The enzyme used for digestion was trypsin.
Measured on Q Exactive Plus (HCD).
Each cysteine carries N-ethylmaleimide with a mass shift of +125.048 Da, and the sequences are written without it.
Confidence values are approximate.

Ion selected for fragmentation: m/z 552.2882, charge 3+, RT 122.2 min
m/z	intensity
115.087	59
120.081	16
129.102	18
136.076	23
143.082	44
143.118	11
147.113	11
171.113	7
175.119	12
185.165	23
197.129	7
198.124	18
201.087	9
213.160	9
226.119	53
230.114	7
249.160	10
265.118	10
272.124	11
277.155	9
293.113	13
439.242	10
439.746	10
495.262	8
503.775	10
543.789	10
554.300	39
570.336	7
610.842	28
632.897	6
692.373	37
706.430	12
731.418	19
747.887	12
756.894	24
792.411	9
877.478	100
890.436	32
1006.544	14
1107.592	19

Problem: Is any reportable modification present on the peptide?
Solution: None to report.

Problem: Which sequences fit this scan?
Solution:
1) AAEYLTQFSNNLRK (confident, 99%)

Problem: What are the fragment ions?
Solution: [(115.087, "a2+"), (120.081, "immonium F"), (129.102, "y1-H2O+"), (136.076, "immonium Y"), (143.082, "b2+"), (147.113, "y1+"), (201.087, "internal AE"), (230.114, "internal TQ"), (249.160, "internal YL-CO"), (265.118, "internal EY-CO"), (272.124, "b3+"), (277.155, "internal YL"), (293.113, "internal EY"), (439.746, "y7++"), (495.262, "y8-NH3++"), (503.775, "y8++"), (554.300, "y9++"), (610.842, "y10++"), (692.373, "y11++"), (731.418, "y6+"), (747.887, "y12-H2O++"), (756.894, "y12++"), (792.411, "y13++"), (1006.544, "y8+"), (1107.592, "y9+")]

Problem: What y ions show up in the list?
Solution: y1, y6, y7, y8, y9, y10, y11, y12 and y13.